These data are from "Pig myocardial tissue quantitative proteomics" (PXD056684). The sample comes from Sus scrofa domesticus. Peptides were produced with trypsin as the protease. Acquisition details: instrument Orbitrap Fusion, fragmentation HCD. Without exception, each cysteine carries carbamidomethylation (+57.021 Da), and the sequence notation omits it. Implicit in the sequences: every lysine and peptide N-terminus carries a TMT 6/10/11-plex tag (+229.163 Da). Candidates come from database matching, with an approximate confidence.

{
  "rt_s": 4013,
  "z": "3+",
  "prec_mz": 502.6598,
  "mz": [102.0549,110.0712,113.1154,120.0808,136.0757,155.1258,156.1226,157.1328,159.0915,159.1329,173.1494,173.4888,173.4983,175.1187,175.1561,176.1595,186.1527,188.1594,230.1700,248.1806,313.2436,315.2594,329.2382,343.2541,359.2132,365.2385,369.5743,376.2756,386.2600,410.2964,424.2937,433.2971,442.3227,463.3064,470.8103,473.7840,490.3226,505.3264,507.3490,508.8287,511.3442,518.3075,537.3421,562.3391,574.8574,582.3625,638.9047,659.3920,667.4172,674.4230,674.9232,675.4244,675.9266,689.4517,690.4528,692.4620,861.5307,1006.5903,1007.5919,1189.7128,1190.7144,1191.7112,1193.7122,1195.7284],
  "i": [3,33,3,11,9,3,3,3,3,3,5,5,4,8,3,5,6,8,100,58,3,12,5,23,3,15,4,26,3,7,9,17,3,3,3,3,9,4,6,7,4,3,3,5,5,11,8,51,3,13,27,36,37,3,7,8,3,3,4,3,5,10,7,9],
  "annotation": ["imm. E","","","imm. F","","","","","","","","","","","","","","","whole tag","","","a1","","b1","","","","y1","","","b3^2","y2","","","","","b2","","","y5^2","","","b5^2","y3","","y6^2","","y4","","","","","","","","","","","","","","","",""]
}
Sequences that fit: {"LFKPEGK": "99%"}
Formula: C63[13C]12H123N12[15N]3O16
Mass error: -0.7 ppm
Bonds covered: 6 of 6
Observed mass: 1504.958 Da
Residues the ladder does not order: none